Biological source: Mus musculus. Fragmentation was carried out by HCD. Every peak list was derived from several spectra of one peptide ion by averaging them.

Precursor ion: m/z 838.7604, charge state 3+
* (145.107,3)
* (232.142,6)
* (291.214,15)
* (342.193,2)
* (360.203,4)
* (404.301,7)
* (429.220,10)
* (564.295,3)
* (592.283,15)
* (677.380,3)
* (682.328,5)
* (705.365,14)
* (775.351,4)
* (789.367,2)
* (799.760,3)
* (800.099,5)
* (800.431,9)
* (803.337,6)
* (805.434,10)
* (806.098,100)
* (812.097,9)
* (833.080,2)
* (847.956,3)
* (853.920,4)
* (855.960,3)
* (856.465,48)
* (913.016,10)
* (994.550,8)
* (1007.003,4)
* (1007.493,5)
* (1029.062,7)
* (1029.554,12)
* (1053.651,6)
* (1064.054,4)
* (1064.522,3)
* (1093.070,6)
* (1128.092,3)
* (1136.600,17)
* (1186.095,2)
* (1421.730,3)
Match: [iTRAQ4plex]-SQS[Phospho]YIPTSGC[Carbamidomethyl]RPSTGPPLIK[iTRAQ4plex]
P(correct): 90%
Modifications: an iTRAQ 4-plex tag on the N-terminus, phosphorylation on S3, carbamidomethylation on C10 and an iTRAQ 4-plex tag on K20
Molecular formula: C101[13C]6H177N28[15N]2O35PS
Protein: Pleckstrin homology domain-containing family A member 2 (Plekha2, Q9ERS5)
Species: Mus musculus
Peak annotations: precursor-98^3+ (806.10); y15^2+ (856.47); y1 (291.21); b4-98 (592.28); b5-98 (705.37); y18-98^2+ M+1 (1029.55); y16^2+ (913.02); b3-98 (429.22); y17^2+ (994.55); y18-98^2+ (1029.06); y2 (404.30); b1 (232.14); y9 (1053.65); y19-98^2+ (1093.07); b5 (803.34); b18-98^2+ M+1 (1007.49); b11-98^2+ (682.33); b2 (360.20); b18-98^2+ (1007.00); a5 (775.35); intact tag (145.11); y15-17^2+ (847.96); precursor-17^3+ (833.08); b2-18 (342.19)